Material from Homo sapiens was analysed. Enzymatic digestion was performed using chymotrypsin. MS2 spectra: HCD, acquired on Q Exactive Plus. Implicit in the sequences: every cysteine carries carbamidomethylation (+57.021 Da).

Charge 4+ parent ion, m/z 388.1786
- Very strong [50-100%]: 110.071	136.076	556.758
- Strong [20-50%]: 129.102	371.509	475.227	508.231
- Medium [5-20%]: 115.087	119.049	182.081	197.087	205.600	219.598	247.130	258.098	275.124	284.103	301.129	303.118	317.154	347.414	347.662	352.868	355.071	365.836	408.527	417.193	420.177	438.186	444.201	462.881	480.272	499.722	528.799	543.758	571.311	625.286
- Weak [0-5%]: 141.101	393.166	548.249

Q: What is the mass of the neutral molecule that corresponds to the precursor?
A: 1548.685 Da = 4 × (m/z − 1.00728).

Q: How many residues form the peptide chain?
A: Peptide length = 11 residues.

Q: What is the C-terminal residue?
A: Residue: tyrosine (Y).

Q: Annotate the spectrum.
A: y1 (182.081), y6++ (444.201), y7++ (508.231), y8++ (556.758), y8+++ (371.509), y9++ (625.286), y9+++ (417.193), y10+++ (462.881), y10++++ (347.414), b2 (301.129), b3 (438.186), b3++ (219.598), y7-NH3++ (499.722), y8-NH3++ (548.249), b3-H2O (420.177), internal HH-CO (247.130), internal HH (275.124), imm H (110.071), imm Y (136.076), y10++++ M+1 (347.662)

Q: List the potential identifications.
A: YHHPQDRDRYY
Match probability: 99%
Also possible: none